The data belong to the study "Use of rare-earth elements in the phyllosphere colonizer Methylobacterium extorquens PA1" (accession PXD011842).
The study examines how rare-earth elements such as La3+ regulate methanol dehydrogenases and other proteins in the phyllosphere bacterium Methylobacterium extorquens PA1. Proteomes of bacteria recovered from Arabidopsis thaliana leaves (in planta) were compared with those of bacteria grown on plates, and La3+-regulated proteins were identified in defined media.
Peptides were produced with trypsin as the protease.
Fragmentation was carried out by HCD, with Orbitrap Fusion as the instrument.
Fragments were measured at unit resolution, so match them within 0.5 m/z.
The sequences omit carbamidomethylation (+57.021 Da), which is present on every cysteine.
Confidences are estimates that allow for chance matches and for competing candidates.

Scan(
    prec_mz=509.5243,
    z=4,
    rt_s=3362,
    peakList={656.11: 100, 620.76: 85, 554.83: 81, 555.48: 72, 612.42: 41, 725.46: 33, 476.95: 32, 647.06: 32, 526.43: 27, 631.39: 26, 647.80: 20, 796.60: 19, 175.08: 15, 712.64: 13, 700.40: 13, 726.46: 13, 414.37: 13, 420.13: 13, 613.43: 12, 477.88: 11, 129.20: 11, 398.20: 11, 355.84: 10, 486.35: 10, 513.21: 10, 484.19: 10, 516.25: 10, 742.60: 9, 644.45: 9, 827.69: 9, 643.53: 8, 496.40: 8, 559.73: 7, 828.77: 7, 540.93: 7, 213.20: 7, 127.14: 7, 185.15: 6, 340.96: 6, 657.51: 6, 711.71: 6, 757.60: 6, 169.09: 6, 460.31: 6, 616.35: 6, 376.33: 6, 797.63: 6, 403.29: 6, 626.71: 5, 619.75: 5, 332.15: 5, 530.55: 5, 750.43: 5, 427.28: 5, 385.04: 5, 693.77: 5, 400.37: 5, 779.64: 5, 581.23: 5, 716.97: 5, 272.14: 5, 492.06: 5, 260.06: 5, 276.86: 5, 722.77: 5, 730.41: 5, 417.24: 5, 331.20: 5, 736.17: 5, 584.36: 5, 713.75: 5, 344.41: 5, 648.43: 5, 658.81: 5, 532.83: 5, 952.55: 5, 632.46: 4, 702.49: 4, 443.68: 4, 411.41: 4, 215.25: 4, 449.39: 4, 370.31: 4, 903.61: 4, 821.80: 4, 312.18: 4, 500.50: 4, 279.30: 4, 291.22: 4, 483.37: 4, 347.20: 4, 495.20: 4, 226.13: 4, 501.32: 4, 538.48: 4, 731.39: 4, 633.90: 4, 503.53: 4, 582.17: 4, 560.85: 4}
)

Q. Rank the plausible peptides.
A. KPDGDVLAMGVIEEIHRR (confident, 99%)

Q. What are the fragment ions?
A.
| m/z | ion |
|---|---|
| 175.08 | y(1) |
| 226.13 | b(2) |
| 331.20 | y(2) |
| 355.84 | y(5) 2+ |
| 398.20 | b(4) |
| 476.95 | y(7) 2+ |
| 513.21 | b(5) |
| 526.43 | y(8) 2+ |
| 554.83 | y(9) 2+ |
| 612.42 | b(6) |
| 613.43 | b(6) isotope |
| 620.76 | y(10) 2+ |
| 647.06 | y(11)-H2O 2+ |
| 656.11 | y(11) 2+ |
| 712.64 | y(12) 2+ |
| 725.46 | b(7) |
| 726.46 | b(7) isotope |
| 796.60 | b(8) |
| 797.63 | b(8) isotope |
| 952.55 | y(7) |

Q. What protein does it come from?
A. Fructose-1,6-bisphosphate aldolase (fba, A0A1S1NYK5), residues 206 to 223.

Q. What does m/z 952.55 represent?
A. For m/z 952.55, the assignment is y(7): the last 7 residues (IEEIHRR), charge 1+.